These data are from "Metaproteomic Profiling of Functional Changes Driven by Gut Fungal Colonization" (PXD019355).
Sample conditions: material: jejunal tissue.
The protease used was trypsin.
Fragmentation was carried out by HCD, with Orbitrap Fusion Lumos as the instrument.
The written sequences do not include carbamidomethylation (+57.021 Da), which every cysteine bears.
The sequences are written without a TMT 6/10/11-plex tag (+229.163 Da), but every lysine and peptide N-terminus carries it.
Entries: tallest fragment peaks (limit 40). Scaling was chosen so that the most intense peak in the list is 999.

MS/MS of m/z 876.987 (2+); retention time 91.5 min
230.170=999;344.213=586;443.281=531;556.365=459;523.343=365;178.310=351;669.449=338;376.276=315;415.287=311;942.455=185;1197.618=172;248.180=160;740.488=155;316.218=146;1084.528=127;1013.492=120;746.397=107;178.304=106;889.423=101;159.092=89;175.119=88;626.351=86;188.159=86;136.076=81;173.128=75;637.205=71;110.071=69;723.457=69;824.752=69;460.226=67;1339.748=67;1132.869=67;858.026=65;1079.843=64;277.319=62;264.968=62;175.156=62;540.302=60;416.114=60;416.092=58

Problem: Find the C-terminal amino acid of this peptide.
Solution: Lysine, written K.

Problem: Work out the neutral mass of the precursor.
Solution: The m/z less the proton mass (1.00728), all multiplied by 2, is 1751.959 Da.

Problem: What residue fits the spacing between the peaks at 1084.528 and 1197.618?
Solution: The difference is 113.090, which corresponds to leucine or isoleucine (L/I), residue mass 113.084.

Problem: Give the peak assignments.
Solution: cleaved tag (230.170); a1 (316.218); b1 (344.213); y1 (376.276); a2 (415.287); b2 (443.281); y2 (523.343); b3 (556.365); b4 (669.449); b5-NH3 (723.457); b5 (740.488); y6 (942.455); y7 (1013.492); y8 (1084.528); y9 (1197.618)

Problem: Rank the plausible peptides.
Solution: NVLLAAGSCDFK (secure, 99%)

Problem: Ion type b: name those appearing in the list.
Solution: b1, b2, b3, b4 and b5.

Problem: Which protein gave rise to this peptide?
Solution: Actin-related protein 2/3 complex subunit 1A (Arpc1a, Q9R0Q6), residues 154 to 165 (not unique: other genes encoding it, 2).

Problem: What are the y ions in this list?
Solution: y1, y2, y6, y7, y8 and y9.